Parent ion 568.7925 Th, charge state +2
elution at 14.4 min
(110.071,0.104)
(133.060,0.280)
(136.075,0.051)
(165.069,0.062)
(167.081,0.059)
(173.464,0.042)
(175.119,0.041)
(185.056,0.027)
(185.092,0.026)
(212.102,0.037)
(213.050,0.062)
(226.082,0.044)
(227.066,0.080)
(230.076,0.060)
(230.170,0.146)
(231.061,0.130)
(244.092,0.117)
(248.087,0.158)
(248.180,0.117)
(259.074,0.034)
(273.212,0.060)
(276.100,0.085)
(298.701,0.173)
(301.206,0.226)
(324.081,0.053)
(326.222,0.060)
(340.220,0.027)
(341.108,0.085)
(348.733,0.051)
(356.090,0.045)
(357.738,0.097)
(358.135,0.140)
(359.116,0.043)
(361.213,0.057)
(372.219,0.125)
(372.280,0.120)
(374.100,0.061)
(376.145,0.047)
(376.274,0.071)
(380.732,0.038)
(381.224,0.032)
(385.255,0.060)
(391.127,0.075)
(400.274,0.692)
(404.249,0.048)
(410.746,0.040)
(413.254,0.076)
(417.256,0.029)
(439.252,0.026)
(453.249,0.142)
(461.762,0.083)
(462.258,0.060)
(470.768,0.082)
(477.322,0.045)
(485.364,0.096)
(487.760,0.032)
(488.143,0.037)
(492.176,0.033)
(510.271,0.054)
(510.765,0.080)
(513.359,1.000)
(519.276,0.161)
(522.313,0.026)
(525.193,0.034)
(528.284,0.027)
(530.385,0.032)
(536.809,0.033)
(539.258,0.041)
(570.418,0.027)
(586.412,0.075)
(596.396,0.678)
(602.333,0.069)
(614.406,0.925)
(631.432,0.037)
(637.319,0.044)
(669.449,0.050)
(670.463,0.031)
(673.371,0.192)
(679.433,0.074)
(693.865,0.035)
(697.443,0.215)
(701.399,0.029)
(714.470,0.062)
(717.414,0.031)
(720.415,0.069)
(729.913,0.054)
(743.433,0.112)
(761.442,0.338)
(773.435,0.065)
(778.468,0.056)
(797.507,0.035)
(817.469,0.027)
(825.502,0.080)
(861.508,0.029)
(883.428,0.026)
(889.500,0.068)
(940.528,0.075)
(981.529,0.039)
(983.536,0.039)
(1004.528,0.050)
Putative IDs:
1. (tmt)-AVLTM(ox)QDN [99%]
Modified residues: a TMT 6/10/11-plex tag on the N-terminus and oxidation on M5
Molecular formula: C44[13C]4H82N11[15N]O17S
Theoretical neutral mass: 1135.5746 Da
Intensity explained: 60%
Cleavages seen: 7 of 7
Organism: Chaetomium thermophilum
Precursor neutral mass: 1135.570 Da
Order taken from the database: none
Peak assignments: 133.060 y(1), 230.076 y(2)-H2O, 230.170 whole tag, 231.061 y(2)-NH3, 244.092 int(QD), 248.087 y(2), 273.212 a(1), 276.100 int(M(ox)Q), 301.206 b(1), 358.135 y(3)-H2O, 359.116 y(3)-NH3, 372.280 a(2), 376.145 y(3), 391.127 int(M(ox)QD), 400.274 b(2), 485.364 a(3), 492.176 int(TM(ox)QD), 513.359 b(3), 586.412 a(4), 596.396 b(4)-H2O, 614.406 b(4), 697.443 b(5)-CH4SO, 743.433 b(5)-H2O, 761.442 b(5), 825.502 b(6)-CH4SO, 861.508 a(6), 889.500 b(6), 940.528 b(7)-CH4SO, 1004.528 b(7)

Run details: In terms of species, the sample is from Thermochaetoides thermophila. Digestion enzyme: trypsin. Fragment spectra were generated by HCD and measured on Q Exactive Plus.